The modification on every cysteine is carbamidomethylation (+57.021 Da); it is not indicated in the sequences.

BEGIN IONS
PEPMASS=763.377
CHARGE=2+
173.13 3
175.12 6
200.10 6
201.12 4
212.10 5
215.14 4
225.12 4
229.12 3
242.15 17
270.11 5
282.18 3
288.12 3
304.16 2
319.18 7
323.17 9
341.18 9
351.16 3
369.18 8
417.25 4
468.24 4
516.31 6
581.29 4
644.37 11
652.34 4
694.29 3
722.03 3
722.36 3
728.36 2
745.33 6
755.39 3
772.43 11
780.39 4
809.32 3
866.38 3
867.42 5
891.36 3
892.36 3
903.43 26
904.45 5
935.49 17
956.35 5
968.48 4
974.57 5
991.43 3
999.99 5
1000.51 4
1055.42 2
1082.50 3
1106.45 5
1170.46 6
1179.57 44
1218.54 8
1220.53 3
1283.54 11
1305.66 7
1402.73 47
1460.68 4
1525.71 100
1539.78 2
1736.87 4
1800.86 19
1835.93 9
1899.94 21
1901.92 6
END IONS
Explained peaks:
y1 +R	175.12
y5	652.34
y7 +GA	780.39
y8 +S	867.42
y9 +T	968.48
y11 +PN	1179.57
b3 +AAG	200.10
y11-H2O²⁺	581.29
Assignment: AAGFPNTSGAYSLNR
ID confidence: 0.85
Could also be: something unlisted (prob. 0.15)
Modified residues: none
Chemical formula: C66H100N20O22
Calculated monoisotopic mass: 1524.7321 Da
Matched intensity: 14%
Backbone bonds with an ion: 7 of 14
Organism: Sordaria macrospora
Measured neutral mass: 1524.739 Da
Order not shown by the fragments: A1-G3, P5-N6, G9-A10, Y11-N14

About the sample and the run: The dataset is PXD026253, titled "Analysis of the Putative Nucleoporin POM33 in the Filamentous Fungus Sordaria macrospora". Species: Sordaria macrospora. Sample details: material: mycelium; medium: biomalt maize medium (BMM), liquid; time: 3 days growth; extract: anti-TagRFP-T pulldown, in-gel tryptic digest. Proteins were subjected to digestion with trypsin. Data were collected on Q Exactive HF. The peak lists were processed by MaxQuant, which moves fragments of known charge to their 1+ m/z.